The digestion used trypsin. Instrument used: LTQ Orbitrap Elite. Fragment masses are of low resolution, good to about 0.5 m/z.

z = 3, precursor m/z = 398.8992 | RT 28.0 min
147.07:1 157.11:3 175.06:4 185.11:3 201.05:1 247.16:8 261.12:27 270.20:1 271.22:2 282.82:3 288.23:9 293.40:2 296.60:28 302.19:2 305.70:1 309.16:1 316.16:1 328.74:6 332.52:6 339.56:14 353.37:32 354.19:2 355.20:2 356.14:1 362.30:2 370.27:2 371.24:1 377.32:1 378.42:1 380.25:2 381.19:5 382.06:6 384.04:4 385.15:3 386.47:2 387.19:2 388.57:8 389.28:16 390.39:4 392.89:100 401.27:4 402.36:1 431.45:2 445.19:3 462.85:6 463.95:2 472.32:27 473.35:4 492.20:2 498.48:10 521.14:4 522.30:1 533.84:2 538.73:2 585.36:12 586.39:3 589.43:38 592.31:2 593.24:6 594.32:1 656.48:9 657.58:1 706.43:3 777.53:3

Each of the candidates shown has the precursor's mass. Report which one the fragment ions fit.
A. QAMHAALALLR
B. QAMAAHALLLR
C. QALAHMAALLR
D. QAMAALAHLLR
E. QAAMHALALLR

Candidate E.

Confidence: good, 90%
Ions assigned: y1-H2O = 157.11, y1 = 175.06, b5-H2O(2+) = 261.12, y2 = 288.23, y5(2+) = 293.40, b6-H2O(2+) = 296.60, y6(2+) = 328.74, b7-H2O(2+) = 353.37, precursor-H2O(3+) = 392.89, y3 = 401.27, y3 M+1 = 402.36, y8(2+) = 462.85, y4 = 472.32, y4 M+1 = 473.35, y9(2+) = 498.48, y5 = 585.36, y5 M+1 = 586.39, b6-NH3 = 593.24, b6-NH3 M+1 = 594.32, y6 = 656.48, y6 M+1 = 657.58